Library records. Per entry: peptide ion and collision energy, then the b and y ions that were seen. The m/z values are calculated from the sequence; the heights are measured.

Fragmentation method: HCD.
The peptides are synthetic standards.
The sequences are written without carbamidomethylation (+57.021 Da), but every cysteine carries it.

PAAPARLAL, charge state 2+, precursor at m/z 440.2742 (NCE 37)
132.1019	8	y(1)
169.0972	100	b(2)
203.1390	2	y(2)
240.1343	20	b(3)
282.6663	2	b(6)^2
320.7107	9	y(6)^2
339.2083	1	b(7)^2
472.3242	5	y(4)
543.3613	8	y(5)
564.3253	2	b(6)
640.4141	85	y(6)
711.4512	64	y(7)
782.4883	93	y(8)

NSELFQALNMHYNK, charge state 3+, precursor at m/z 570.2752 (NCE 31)
147.1128	55	y(1)
202.0822	72	b(2)
261.1557	43	y(2)
331.1248	35	b(3)
403.6843	9	y(6)^2
424.2191	34	y(3)
444.2089	25	b(4)
495.7449	24	y(8)^2
559.7742	38	y(9)^2
561.2780	80	y(4)
633.3084	59	y(10)^2
689.8505	27	y(11)^2
692.3185	10	y(5)
754.3718	8	y(12)^2
806.3614	84	y(6)
919.4454	53	y(7)
990.4825	100	y(8)
1118.5411	27	y(9)
1265.6095	10	y(10)

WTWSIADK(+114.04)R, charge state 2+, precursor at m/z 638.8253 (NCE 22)
175.1190	8	y(1)
288.1343	43	b(2)
417.2568	28	y(2)
474.2136	8	b(3)
495.2618	63	y(7)^2
532.2838	19	y(3)
545.7856	12	y(8)^2
561.2456	10	b(4)
603.3209	77	y(4)
716.4050	26	y(5)
803.4370	63	y(6)
860.3937	13	b(7)
989.5163	100	y(7)
1090.5640	19	y(8)

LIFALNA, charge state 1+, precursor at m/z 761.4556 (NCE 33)
204.0979	32	y(2)
227.1754	99	b(2)
317.1819	15	y(3)
374.2438	96	b(3)
388.2191	7	y(4)
445.2809	100	b(4)
558.3650	9	b(5)

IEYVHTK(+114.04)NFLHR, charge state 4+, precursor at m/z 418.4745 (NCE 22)
156.5926	1	y(2)^2
175.1190	4	y(1)
243.1339	18	b(2)
286.6688	2	y(4)^2
312.1779	18	y(2)
321.6659	1	b(5)^2
343.6903	2	y(5)^2
372.1898	1	b(6)^2
389.5441	10	y(8)^3
422.5669	7	y(9)^3
425.2619	11	y(3)
464.7592	2	y(6)^2
476.9214	100	y(10)^3
515.2831	14	y(7)^2
519.9355	57	y(11)^3
572.3303	5	y(4)
583.8125	26	y(8)^2
623.8144	1	b(9)^2
633.3467	14	y(9)^2
686.3733	5	y(5)
714.8784	2	y(10)^2

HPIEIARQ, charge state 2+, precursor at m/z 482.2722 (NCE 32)
147.0764	2	y(1)
235.1190	34	b(2)
348.2030	2	b(3)
374.2146	6	y(3)
409.2376	29	b(7)^2
413.7427	27	y(7)^2
477.2456	2	b(4)
487.2987	16	y(4)
616.3413	63	y(5)
729.4254	47	y(6)
826.4781	100	y(7)

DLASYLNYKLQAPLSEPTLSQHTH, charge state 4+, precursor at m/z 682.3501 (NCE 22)
156.0768	15	y(1)
229.1183	56	b(2)
300.1554	26	b(3)
387.1874	12	b(4)
449.5615	15	y(12)^3
460.7329	29	y(8)^2
473.2405	3	y(13)^3
550.2507	9	b(5)
553.6214	3	y(15)^3
568.7702	6	y(10)^2
591.3137	3	b(10)^2
596.3197	6	y(16)^3
609.2739	9	y(5)
625.3122	18	y(11)^2
650.6742	9	y(17)^3
655.3430	6	b(11)^2
663.3348	18	b(6)
673.8386	62	y(12)^2
688.6885	29	y(18)^3
690.8615	18	b(12)^2
709.3572	21	y(13)^2
722.3580	6	y(6)
726.3832	44	y(19)^3
773.3864	3	y(14)^2
780.7376	26	y(20)^3
809.7483	68	y(21)^3
833.4273	100	y(22)^3
920.4584	18	y(8)
1136.5331	3	y(10)

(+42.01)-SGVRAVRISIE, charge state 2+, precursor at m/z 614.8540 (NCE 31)
148.0604	25	y(1)
261.1445	25	y(2)
286.1397	12	b(3)
348.1765	5	y(3)
384.7274	32	b(7)^2
441.2694	8	b(8)^2
442.2408	14	b(4)
461.2606	3	y(4)
472.2878	4	y(8)^2
484.7854	41	b(9)^2
513.2780	6	b(5)
541.3275	54	b(10)^2
550.3328	100	y(10)^2
612.3464	16	b(6)
617.3617	13	y(5)
716.4301	20	y(6)
787.4672	40	y(7)

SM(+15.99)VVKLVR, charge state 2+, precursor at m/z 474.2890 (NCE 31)
175.1190	26	y(1)
235.0747	68	b(2)
258.1868	3	y(4)^2
274.1874	8	y(2)
307.7210	5	y(5)^2
334.1431	29	b(3)
357.2552	19	y(6)^2
387.2714	26	y(3)
430.7729	14	y(7)^2
433.2115	4	b(4)
515.3664	70	y(4)
614.4348	98	y(5)
674.3906	4	b(6)
713.5032	100	y(6)
773.4590	1	b(7)

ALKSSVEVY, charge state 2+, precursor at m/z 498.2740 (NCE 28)
182.0812	100	y(1)
185.1284	5	b(2)
281.1496	25	y(2)
313.2234	2	b(3)
358.2029	10	b(7)^2
400.2554	2	b(4)
407.7371	1	b(8)^2
487.2875	2	b(5)
586.3559	13	b(6)
715.3985	83	b(7)
811.4196	11	y(7)
814.4669	43	b(8)

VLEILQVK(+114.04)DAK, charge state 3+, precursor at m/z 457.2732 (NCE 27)
147.1128	9	y(1)
213.1598	100	b(2)
218.1499	17	y(2)
342.2024	27	b(3)
458.2665	26	y(7)^2
514.8086	11	y(8)^2
575.3148	49	y(4)
579.3299	44	y(9)^2
635.8719	13	y(10)^2
674.3832	68	y(5)
802.4418	50	y(6)
915.5258	74	y(7)
1028.6099	10	y(8)

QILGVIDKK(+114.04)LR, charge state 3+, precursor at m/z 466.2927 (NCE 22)
175.1190	1	y(1)
242.1499	6	b(2)
288.2030	2	y(2)
329.7216	4	y(4)^2
387.2350	5	y(5)^2
443.7771	34	y(6)^2
493.3113	14	y(7)^2
521.8220	100	y(8)^2
530.3409	3	y(3)
578.3641	83	y(9)^2
634.9061	5	y(10)^2
658.4359	1	y(4)
773.4628	2	y(5)